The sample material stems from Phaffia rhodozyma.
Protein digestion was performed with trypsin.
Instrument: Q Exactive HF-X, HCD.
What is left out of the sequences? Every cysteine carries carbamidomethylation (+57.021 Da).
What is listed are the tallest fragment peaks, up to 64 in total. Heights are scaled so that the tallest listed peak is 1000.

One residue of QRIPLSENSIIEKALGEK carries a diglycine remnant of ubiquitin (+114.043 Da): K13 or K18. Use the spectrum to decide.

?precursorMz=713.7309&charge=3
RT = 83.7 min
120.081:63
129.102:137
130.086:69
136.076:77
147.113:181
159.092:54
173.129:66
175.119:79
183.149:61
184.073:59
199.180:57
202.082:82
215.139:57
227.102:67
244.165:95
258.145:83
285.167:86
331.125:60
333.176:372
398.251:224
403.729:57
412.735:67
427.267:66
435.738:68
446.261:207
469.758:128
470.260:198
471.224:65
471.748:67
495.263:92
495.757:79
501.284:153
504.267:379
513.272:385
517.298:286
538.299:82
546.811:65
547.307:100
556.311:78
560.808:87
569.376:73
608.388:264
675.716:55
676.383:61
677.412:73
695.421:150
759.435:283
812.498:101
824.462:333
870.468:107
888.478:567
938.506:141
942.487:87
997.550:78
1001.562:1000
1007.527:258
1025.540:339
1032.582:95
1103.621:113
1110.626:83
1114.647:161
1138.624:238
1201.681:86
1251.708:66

Localized to K13: QRIPLSENSIIEK[+114.0429]ALGEK. The evidence from y3+ at 333.176, y4+ at 446.261 and y5+ at 517.298 fits K13 and not K18.

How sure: 98%
Peak assignments: 1001.56 [y8+]; 888.48 [y7+]; 513.27 [b9++]; 504.27 [b9-H2O++]; 333.18 [y3+]; 1025.54 [b9+]; 824.46 [b7+]; 517.30 [y5+]; 759.44 [y6+]; 608.39 [b5+]; 1007.53 [b9-H2O+]; 1138.62 [b10+]; 398.25 [b3+]; 446.26 [y4+]; 147.11 [y1+]; 1114.65 [y9+]; 501.28 [y8++]; 695.42 [b6+]; 938.51 [b8+]; 129.10 [y1-H2O+]; 469.76 [b8++]; 870.47 [y7-H2O+]; 560.81 [b10-H2O++]; 285.17 [b2+]; 1201.68 [y10+]; 1110.63 [a10+]; 258.15 [y2-H2O+]; 202.08 [int. NS]; 997.55 [y17-NH3++]; 556.31 [int. IEK[+114.0429]A]; 677.41 [b6-H2O+]; 130.09 [y1-NH3+]; 435.74 [y7-H2O++]; 412.74 [b7++]; 1251.71 [b11+]; 427.27 [int. K[+114.0429]AL]; 331.13 [int. SEN]; 184.07 [int. NS-H2O]; 403.73 [b7-H2O++]